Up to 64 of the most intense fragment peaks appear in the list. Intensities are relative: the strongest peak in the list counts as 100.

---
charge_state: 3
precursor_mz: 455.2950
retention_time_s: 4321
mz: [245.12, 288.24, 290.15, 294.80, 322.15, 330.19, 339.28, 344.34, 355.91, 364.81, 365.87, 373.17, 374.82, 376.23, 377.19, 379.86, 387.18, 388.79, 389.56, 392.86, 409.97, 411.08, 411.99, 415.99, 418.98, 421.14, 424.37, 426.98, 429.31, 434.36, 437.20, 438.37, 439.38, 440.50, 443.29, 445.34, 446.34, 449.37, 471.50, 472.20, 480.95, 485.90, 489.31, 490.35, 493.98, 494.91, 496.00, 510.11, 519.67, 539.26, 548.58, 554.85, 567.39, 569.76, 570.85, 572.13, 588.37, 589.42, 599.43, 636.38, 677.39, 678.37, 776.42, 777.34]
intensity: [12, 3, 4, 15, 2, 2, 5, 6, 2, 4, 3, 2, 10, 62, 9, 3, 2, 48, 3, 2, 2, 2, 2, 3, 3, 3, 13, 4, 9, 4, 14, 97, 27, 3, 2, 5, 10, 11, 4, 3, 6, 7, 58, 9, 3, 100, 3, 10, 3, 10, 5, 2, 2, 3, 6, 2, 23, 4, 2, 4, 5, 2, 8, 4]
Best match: QK(tmt)LEFLK(tmt), uncertain, 45%; (tmt)-AAGFISVLK(tmt), outside chance, 10%
Assignments for the leading candidate:
m/z 494.91: b6^2
m/z 438.37: b5^2
m/z 376.23: y1
m/z 489.31: y2
m/z 245.12: y2^2
m/z 449.37: p-H2O^3
m/z 377.19: y1+i
m/z 490.35: y2+i
m/z 429.31: b5-H2O^2
m/z 636.38: y3

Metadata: The sample was prepared from Homo sapiens. Sample conditions: strain: SH-SY5Y; material: cell lysate; extract: streptavidin enrichment of probe-labelled proteins. The proteins underwent trypsin digestion. These are CID spectra acquired on Orbitrap Fusion Lumos. Expect fragment mass errors of up to 0.5 m/z.